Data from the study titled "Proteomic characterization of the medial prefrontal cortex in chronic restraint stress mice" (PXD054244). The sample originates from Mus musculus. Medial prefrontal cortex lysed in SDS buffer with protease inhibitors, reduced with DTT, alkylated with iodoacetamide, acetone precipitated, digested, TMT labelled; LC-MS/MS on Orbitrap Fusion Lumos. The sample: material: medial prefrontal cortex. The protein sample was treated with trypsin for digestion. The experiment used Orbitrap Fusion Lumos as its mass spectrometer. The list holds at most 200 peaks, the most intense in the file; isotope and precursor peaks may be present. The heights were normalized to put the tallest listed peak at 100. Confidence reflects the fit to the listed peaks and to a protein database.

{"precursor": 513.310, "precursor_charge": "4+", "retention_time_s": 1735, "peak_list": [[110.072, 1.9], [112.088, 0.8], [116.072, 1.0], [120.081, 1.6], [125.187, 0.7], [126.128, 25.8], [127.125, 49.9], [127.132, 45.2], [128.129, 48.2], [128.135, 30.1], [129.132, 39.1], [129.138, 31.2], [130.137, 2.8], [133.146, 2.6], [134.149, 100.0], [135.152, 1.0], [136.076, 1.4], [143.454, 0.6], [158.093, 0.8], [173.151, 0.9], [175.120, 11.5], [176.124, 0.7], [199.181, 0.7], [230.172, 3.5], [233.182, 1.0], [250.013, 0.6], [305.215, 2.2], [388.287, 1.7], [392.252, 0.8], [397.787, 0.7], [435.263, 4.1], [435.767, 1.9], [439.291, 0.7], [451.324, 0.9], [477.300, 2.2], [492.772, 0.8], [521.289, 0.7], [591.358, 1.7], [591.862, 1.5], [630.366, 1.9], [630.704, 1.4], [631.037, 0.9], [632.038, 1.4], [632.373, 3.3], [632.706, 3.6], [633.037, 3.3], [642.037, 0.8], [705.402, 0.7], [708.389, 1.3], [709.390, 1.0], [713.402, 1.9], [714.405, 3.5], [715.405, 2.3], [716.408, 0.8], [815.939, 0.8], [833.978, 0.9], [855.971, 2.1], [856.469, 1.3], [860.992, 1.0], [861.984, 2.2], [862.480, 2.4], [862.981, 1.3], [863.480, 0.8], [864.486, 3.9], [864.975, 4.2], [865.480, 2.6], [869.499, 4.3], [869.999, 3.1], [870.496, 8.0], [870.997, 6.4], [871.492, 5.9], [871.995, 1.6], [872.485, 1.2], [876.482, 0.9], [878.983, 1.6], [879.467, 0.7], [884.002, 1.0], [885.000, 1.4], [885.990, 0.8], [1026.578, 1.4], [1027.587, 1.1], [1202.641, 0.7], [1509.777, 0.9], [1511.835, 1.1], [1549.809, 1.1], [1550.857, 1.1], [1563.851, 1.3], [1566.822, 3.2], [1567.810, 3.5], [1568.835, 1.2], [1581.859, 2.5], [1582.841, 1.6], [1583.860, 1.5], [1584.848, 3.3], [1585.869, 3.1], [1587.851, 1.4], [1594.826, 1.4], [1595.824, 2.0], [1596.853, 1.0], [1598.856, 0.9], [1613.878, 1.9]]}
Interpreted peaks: y1 +R at 175.120, y4^2 +FK(tmtpro)D at 435.263, y5^2 +D at 492.772, b1 +(tmtpro)-S at 392.252, b2 +E at 521.289, b3^2 +K(tmtpro) at 477.300, b5^2 +LD at 591.358, y1-NH3 at 158.093, R-NH3 immonium at 112.088, F immonium at 120.081, intact tag at 305.215, tag reporter at 126.128, tag reporter at 127.125, tag reporter at 127.132, tag reporter at 128.129, tag reporter at 128.135, tag reporter at 129.132, tag reporter at 129.138, tag reporter at 130.137, tag reporter at 133.146, tag reporter at 134.149, tag reporter at 135.152, y1+i at 176.124, y4^2+i at 435.767, b5^2+i at 591.862
What it could be:
1) (tmtpro)-SEK(tmtpro)LDFK(tmtpro)DR (prob. 99%)
Calculated mass: 2049.2040 Da
Share of listed intensity explained: 74%
Cleavages seen: 6 of 8
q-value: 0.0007
Residues whose order the peaks leave open: F6-D8